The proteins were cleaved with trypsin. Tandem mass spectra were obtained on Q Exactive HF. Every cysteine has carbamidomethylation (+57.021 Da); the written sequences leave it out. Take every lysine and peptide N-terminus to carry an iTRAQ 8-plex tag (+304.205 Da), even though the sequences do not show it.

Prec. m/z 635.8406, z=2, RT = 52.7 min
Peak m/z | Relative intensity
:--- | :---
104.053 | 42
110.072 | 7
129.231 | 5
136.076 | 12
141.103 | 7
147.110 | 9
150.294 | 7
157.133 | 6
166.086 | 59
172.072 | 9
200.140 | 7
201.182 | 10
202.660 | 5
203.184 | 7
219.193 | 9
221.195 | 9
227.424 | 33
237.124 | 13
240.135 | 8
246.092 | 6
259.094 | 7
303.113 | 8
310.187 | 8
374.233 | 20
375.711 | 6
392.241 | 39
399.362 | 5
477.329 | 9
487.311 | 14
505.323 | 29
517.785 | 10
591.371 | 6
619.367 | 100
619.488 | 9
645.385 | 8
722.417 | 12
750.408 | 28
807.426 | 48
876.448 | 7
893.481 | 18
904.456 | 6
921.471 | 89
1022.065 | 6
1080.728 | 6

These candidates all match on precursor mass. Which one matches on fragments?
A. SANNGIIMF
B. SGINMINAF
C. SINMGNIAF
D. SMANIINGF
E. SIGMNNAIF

(C)

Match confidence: very high
Interpreted peaks:
104.053,Imm-M
166.086,y1
172.072,internal-GN
237.124,y2
303.113,internal-NMG
392.241,b1
477.329,a2
487.311,b2-H2O
505.323,b2
591.371,a3
619.367,b3
722.417,a4
750.408,b4
807.426,b5
893.481,a6
904.456,b6-NH3
921.471,b6